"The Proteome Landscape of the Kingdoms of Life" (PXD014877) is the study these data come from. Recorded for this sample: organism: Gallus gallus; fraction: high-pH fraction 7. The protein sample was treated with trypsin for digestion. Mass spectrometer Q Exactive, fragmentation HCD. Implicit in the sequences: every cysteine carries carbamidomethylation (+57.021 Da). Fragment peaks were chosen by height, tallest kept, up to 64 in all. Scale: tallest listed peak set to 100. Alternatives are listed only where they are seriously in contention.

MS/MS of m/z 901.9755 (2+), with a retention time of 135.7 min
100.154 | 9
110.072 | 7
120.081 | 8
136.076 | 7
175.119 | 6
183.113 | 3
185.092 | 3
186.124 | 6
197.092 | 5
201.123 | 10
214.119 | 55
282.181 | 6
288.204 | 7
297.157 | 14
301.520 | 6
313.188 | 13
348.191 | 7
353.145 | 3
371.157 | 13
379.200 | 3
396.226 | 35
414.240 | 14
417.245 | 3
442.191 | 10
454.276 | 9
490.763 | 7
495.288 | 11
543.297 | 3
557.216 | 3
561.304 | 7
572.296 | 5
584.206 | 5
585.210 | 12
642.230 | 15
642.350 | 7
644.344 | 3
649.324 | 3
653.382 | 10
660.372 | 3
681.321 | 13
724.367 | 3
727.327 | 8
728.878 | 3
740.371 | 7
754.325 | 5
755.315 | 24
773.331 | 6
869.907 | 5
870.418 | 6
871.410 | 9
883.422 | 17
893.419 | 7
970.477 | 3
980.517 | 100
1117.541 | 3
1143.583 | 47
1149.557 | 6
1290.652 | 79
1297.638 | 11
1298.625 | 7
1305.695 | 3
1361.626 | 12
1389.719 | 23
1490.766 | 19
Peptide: VNVTVFYPTEHVELR
Confidence in the match: very strong
Formula: C83H127N21O24
Monoisotopic mass: 1801.9363 Da
Mass error: +0.1 ppm
Intensity explained: 61%
Bonds covered: 9 of 14
Neutral mass: 1801.936 Da
Residues the ladder does not order: V1-N2, P8-V12
Marked peaks:
  175.119 y1 +R
  288.204 y2 +L
  417.245 y3 +E
  980.517 y8
  490.763 y8++
  1143.583 y9 +Y
  572.296 y9++
  1290.652 y10 +F
  1389.719 y11 +V
  1490.766 y12 +T
  214.119 b2 +VN
  313.188 b3 +V
  414.240 b4 +T
  660.372 b6 +VF
  197.092 b2-NH3
  396.226 b4-H2O
  495.288 b5-H2O
  186.124 a2
  183.113 int. VT-H2O
  201.123 int. VT
  348.191 int. TVF
  110.072 H immonium
  120.081 F immonium
  136.076 Y immonium